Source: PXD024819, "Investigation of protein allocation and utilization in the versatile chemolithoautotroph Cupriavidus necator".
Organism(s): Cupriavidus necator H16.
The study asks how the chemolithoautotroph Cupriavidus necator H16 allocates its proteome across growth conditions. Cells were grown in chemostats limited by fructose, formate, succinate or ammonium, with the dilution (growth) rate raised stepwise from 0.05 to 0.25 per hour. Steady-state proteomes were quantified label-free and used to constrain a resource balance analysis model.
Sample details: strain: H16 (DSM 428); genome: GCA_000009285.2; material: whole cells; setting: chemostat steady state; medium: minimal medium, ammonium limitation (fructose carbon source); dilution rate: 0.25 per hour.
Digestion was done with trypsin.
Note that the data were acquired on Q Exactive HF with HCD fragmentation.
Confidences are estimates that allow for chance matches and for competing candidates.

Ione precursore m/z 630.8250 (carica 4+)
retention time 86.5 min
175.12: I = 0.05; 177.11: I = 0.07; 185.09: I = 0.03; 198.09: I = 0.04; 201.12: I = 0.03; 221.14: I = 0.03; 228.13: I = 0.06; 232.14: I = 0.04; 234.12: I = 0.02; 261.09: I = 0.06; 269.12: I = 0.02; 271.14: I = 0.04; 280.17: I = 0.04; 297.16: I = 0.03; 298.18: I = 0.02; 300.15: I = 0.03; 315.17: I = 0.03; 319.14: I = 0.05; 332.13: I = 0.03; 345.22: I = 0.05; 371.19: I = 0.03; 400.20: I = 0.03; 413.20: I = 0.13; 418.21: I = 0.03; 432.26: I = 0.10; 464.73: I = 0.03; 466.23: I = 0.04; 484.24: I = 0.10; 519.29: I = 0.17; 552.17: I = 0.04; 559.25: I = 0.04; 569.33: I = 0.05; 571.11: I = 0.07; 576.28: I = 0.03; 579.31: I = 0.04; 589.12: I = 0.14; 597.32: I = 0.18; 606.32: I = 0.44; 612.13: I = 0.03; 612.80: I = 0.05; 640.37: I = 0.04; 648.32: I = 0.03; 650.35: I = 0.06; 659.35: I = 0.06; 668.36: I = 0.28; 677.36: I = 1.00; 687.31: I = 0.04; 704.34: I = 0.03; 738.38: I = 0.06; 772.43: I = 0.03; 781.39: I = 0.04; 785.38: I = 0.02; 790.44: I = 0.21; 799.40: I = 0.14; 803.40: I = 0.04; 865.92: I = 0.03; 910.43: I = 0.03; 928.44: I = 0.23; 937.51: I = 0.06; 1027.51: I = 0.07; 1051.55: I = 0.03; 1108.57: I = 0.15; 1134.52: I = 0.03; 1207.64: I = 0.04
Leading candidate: PSLDALAMEVQSAVGNFIASSSLGR - almost certain
Elemental formula: C108H178N30O37S; Cleavages seen: 21 of 24; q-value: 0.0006; Organism: Cupriavidus necator; Residues whose order the peaks leave open: P1-S2, Q11-A13
Peak assignments:
y1	175.12
y2	232.14
y3	345.22
y4	432.26
y5	519.29
y6	606.32
y7	677.36
y8	790.44
y9	937.51
y10	1051.55
y11	1108.57
y12	1207.64
b2	185.09
b3	298.18
b4	413.20
b5	484.24
b6	597.32
b7	668.36
b8	799.40
b9	928.44
b10	1027.51
y7-18	659.35
y8-18	772.43
y15-18(2+)	738.38
b3-18	280.17
b5-18	466.23
b6-18	579.31
b7-18	650.35
b8-18	781.39
b9-18	910.43
a6	569.33
a7	640.37
internal SL	201.12
internal VQ	228.13
internal ME	261.09
internal VGN	271.14
internal VQS-18	297.16
internal LDA	300.15
internal VQS	315.17
internal GNF	319.14
internal AME	332.13
internal DALA	371.19
internal VGNF	418.21